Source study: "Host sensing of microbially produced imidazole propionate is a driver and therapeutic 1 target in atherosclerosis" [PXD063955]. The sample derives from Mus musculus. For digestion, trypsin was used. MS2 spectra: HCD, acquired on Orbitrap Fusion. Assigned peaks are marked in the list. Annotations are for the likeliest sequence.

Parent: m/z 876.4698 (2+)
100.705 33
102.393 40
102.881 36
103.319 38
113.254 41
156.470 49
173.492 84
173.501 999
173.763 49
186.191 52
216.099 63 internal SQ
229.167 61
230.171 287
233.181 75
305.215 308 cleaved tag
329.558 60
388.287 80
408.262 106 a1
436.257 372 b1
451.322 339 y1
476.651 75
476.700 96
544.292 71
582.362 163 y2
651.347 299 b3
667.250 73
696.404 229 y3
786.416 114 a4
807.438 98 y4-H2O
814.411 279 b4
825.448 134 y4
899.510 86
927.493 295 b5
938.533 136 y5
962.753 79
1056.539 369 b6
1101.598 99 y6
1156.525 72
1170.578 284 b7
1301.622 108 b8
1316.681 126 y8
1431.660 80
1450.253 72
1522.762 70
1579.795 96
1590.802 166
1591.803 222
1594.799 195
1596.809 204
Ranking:
1. [TMTpro]-MSQYLENMK[TMTpro] (0.99)
Modifications: a TMTpro tag on the N-terminus and a TMTpro tag on K9; Monoisotopic mass: 1750.9243 Da; Precursor error: +0.4 ppm; Backbone bonds with an ion: 7 of 8; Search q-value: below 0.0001; Order not shown by the fragments: S2-Q3